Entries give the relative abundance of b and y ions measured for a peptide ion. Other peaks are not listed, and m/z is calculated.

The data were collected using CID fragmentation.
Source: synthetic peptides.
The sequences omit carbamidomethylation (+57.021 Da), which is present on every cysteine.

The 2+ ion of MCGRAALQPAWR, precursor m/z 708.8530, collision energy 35
292.078|912 <b2>
324.141|41 <b6++>
349.100|128 <b3>
361.198|597 <y2>
421.238|78 <y7++>
432.235|315 <y3>
444.713|389 <b8++>
493.239|352 <b9++>
505.201|2641 <b4>
528.758|632 <b10++>
529.288|8559 <y4>
534.807|914 <y9++>
563.317|3156 <y10++>
576.238|671 <b5>
621.797|690 <b11++>
643.333|763 <y11++>
647.275|1843 <b6>
657.347|2195 <y5>
760.359|1933 <b7>
770.431|3449 <y6>
841.468|3537 <y7>
888.418|9999 <b8>
912.505|6352 <y8>
985.471|207 <b9>
1056.508|3864 <b10>
1068.606|52 <y9>
1125.628|203 <y10>
1242.587|4069 <b11>

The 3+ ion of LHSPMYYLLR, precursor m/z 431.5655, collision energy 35
126.079|12 <b2++>
144.605|16 <y2++>
175.119|523 <y1>
201.147|627 <y3++>
218.121|21 <b4++>
251.150|355 <b2>
282.679|4514 <y4++>
283.641|1620 <b5++>
288.203|5112 <y2>
338.182|1355 <b3>
364.211|3154 <y5++>
365.173|5473 <b6++>
401.287|9999 <y3>
435.235|62 <b4>
446.705|5219 <b7++>
478.257|1294 <y7++>
503.247|4782 <b8++>
521.773|617 <y8++>
559.789|543 <b9++>
564.350|8183 <y4>
566.276|2328 <b5>
590.303|119 <y9++>
727.414|1429 <y5>
729.339|2817 <b6>
858.454|71 <y6>
892.402|865 <b7>
955.507|24 <y7>
1005.486|68 <b8>

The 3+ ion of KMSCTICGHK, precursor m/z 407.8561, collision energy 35
147.113|547 <y1>
171.100|160 <y3++>
174.091|32 <b3++>
251.116|1234 <y4++>
254.106|84 <b4++>
260.143|189 <b2>
284.172|583 <y2>
304.630|532 <b5++>
307.658|521 <y5++>
341.193|1496 <y3>
347.175|1290 <b3>
361.172|473 <b6++>
438.197|341 <y7++>
441.188|289 <b7++>
469.698|220 <b8++>
481.713|2551 <y8++>
501.224|9999 <y4>
507.205|729 <b4>
538.228|1317 <b9++>
547.233|7651 <y9++>
608.253|2780 <b5>
614.308|992 <y5>
715.356|195 <y6>
721.337|446 <b6>
875.386|89 <y7>
881.368|12 <b7>
938.389|9 <b8>
962.418|21 <y8>

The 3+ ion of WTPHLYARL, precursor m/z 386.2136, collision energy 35
132.102|748 <y1>
180.124|10 <y3++>
261.627|229 <b4++>
261.655|229 <y4++>
288.134|1992 <b2>
288.203|1992 <y2>
318.169|2717 <b5++>
318.197|2717 <y5++>
359.240|947 <y3>
386.727|663 <y6++>
399.700|18 <b6++>
435.219|9999 <b7++>
435.253|9999 <y7++>
485.777|4411 <y8++>
513.269|1527 <b8++>
522.246|2195 <b4>
522.303|2195 <y4>
635.330|785 <b5>
635.388|785 <y5>
772.446|46 <y6>
798.393|5 <b6>

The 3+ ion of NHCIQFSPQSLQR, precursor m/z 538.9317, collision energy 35
175.119|388 <y1>
252.109|180 <b2>
252.150|180 <y4++>
263.116|35 <b4++>
303.178|659 <y2>
316.180|1219 <y5++>
327.145|790 <b5++>
364.706|7084 <y6++>
400.679|1442 <b6++>
408.222|2434 <y7++>
416.262|1086 <y3>
444.195|9999 <b7++>
481.756|1023 <y8++>
492.721|593 <b8++>
503.294|1371 <y4>
525.224|625 <b4>
545.786|103 <y9++>
556.751|671 <b9++>
600.267|586 <b10++>
602.328|175 <y10++>
631.352|685 <y5>
653.282|1027 <b5>
656.809|411 <b11++>
682.343|130 <y11++>
720.838|983 <b12++>
728.405|8017 <y6>
800.351|1030 <b6>
815.437|1046 <y7>
887.383|2398 <b7>
962.505|862 <y8>
984.436|40 <b8>
1203.648|18 <y10>

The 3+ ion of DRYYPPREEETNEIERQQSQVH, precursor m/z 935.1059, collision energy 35
272.135|54 <b2>
348.161|8 <b5++>
383.204|8 <y3>
435.199|55 <b3>
470.236|73 <y4>
474.738|130 <b7++>
539.259|111 <b8++>
562.794|12 <y9++>
598.262|193 <b4>
598.294|193 <y5>
603.781|437 <b9++>
627.315|12 <y10++>
668.302|253 <b10++>
684.337|30 <y11++>
695.315|34 <b5>
718.826|87 <b11++>
726.353|47 <y6>
734.861|47 <y12++>
775.847|232 <b12++>
792.367|70 <b6>
799.382|101 <y13++>
840.368|579 <b13++>
863.903|130 <y14++>
882.454|686 <y7>
896.910|9999 <b14++>
948.469|85 <b7>
961.432|698 <b15++>
1006.475|32 <y16++>
1011.497|84 <y8>
1039.482|62 <b16++>
1055.001|131 <y17++>
1077.511|35 <b8>
1103.512|417 <b17++>
1103.528|417 <y18++>
1124.581|367 <y9>
1167.541|128 <b18++>
1185.059|222 <y19++>
1206.554|29 <b9>
1211.057|21 <b19++>
1253.623|233 <y10>
1266.591|1239 <y20++>
1324.620|335 <b21++>
1344.642|17 <y21++>
1367.666|22 <y11>
1436.644|10 <b11>
1468.714|113 <y12>
1597.756|100 <y13>
1726.799|56 <y14>
1792.814|5 <b14>
1855.842|14 <y15>

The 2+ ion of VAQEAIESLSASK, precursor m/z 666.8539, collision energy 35
234.145|792 <y2>
296.669|67 <y6++>
299.171|1075 <b3>
305.182|1493 <y3>
361.190|21 <y7++>
392.214|5727 <y4>
417.732|58 <y8++>
428.214|1505 <b4>
453.251|102 <y9++>
499.251|3447 <b5>
505.298|1869 <y5>
592.330|6118 <y6>
612.335|4043 <b6>
617.320|1172 <y12++>
721.373|9999 <y7>
741.378|2998 <b7>
828.410|911 <b8>
834.457|8852 <y8>
905.494|5341 <y9>
941.494|2148 <b9>
1028.526|1266 <b10>
1034.536|4213 <y10>
1099.563|252 <b11>
1162.595|832 <y11>
1186.595|575 <b12>
1233.632|261 <y12>

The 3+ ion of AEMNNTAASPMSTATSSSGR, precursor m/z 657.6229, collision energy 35
201.087|310 <b2>
232.140|392 <y2>
247.122|81 <y5++>
297.646|157 <y6++>
319.172|1182 <y3>
332.127|134 <b3>
333.164|59 <y7++>
383.688|152 <y8++>
406.204|2673 <y4>
427.204|420 <y9++>
446.170|386 <b4>
493.237|3427 <y5>
541.251|3203 <y11++>
560.213|435 <b5>
594.284|9999 <y6>
620.285|787 <y13++>
661.261|57 <b6>
665.321|1543 <y7>
706.328|351 <y15++>
732.298|1667 <b7>
763.349|107 <y16++>
766.369|1286 <y8>
803.335|1561 <b8>
853.401|788 <y9>
890.367|613 <b9>
984.441|123 <y10>
987.420|31 <b10>
1081.494|129 <y11>
1118.460|83 <b11>
1168.526|148 <y12>
1205.493|37 <b12>
1306.540|39 <b13>
1377.577|53 <b14>

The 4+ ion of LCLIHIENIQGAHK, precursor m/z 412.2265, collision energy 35
138.082|104 <y4+++>
142.589|9 <y2++>
147.113|266 <y1>
206.619|298 <y4++>
218.462|4 <y6+++>
256.477|18 <y7+++>
270.648|373 <y5++>
274.122|2524 <b2>
284.172|1977 <y2>
299.491|53 <y8+++>
319.178|1142 <b5++>
327.190|626 <y6++>
337.186|517 <y9+++>
355.209|1599 <y3>
375.720|478 <b6++>
382.872|1828 <y10+++>
384.212|720 <y7++>
387.206|740 <b3>
412.230|18 <y4>
420.567|833 <y11+++>
440.241|731 <b7++>
448.733|789 <y8++>
458.261|9999 <y12+++>
497.263|5268 <b8++>
500.290|1664 <b4>
500.598|1664 <b13+++>
540.289|4797 <y5>
553.805|2995 <b9++>
573.804|2119 <y10++>
617.834|114 <b10++>
630.346|986 <y11++>
637.349|603 <b5>
646.345|194 <b11++>
653.373|133 <y6>
681.864|35 <b12++>
686.888|61 <y12++>
750.393|200 <b13++>
750.433|200 <b6>
767.416|293 <y7>
879.476|173 <b7>
896.458|53 <y8>
993.519|1177 <b8>
1009.543|15 <y9>
1106.603|7 <b9>

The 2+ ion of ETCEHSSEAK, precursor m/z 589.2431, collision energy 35
218.150|7162 <y2>
231.098|449 <b2>
329.118|2062 <b5++>
347.193|914 <y3>
416.151|487 <b7++>
434.225|2507 <y4>
474.198|8119 <y8++>
480.672|6611 <b8++>
516.190|1609 <b9++>
520.171|2219 <b4>
521.257|5942 <y5>
524.722|4797 <y9++>
657.230|2558 <b5>
658.315|5165 <y6>
744.262|1391 <b6>
787.358|2593 <y7>
831.294|1237 <b7>
947.389|3523 <y8>
960.336|9999 <b8>
1031.373|3169 <b9>
1048.436|444 <y9>

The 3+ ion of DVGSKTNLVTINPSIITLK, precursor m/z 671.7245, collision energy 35
215.103|560 <b2>
244.129|293 <b5++>
260.197|536 <y2>
272.124|391 <b3>
294.210|255 <y5++>
359.156|693 <b4>
361.245|825 <y3>
386.252|2510 <y7++>
408.217|1123 <b8++>
443.274|1805 <y8++>
457.751|2086 <b9++>
474.329|682 <y4>
487.251|698 <b5>
499.816|3911 <y9++>
508.275|4274 <b10++>
550.340|2517 <y10++>
564.817|2038 <b11++>
587.413|2110 <y5>
588.299|1554 <b6>
621.838|4848 <b12++>
656.416|2033 <y12++>
702.342|540 <b7>
713.437|1723 <y13++>
763.961|1373 <y14++>
770.422|912 <b15++>
771.497|9999 <y7>
815.426|2759 <b8>
871.525|1006 <y16++>
877.488|1733 <b17++>
885.540|7001 <y8>
900.035|2544 <y17++>
914.494|3513 <b9>
998.624|1761 <y9>
1015.542|1820 <b10>
1099.672|3181 <y10>
1128.626|674 <b11>
1198.741|99 <y11>
1242.669|679 <b12>
1339.722|87 <b13>

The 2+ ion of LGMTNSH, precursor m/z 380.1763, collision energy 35
156.077|759 <y1>
171.113|3725 <b2>
229.603|89 <y4++>
243.109|595 <y2>
295.124|5322 <y5++>
302.153|1481 <b3>
323.634|174 <y6++>
357.152|2279 <y3>
403.201|541 <b4>
458.199|9140 <y4>
517.244|153 <b5>
589.240|9999 <y5>
604.276|350 <b6>
646.261|9145 <y6>

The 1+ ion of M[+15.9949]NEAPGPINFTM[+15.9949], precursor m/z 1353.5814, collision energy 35
391.128|5 <b3>
414.169|13 <y3>
462.165|211 <b4>
528.212|121 <y4>
559.218|20 <b5>
616.240|17 <b6>
641.296|7 <y5>
713.292|9 <b7>
738.349|698 <y6>
795.371|180 <y7>
826.376|792 <b8>
892.423|9999 <y8>
940.419|344 <b9>
963.460|1894 <y9>
1087.488|866 <b10>
1092.503|255 <y10>
1188.535|1024 <b11>
1206.546|39 <y11>

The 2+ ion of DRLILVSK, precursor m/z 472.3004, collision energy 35
147.113|531 <y1>
234.145|2712 <y2>
272.135|262 <b2>
280.194|6 <y5++>
306.197|42 <b5++>
333.213|695 <y3>
355.732|98 <b6++>
385.219|311 <b3>
399.248|194 <b7++>
414.787|9999 <y7++>
446.297|662 <y4>
498.303|821 <b4>
559.381|202 <y5>
611.388|2129 <b5>
672.465|512 <y6>
710.456|6723 <b6>
797.488|2462 <b7>
828.567|4 <y7>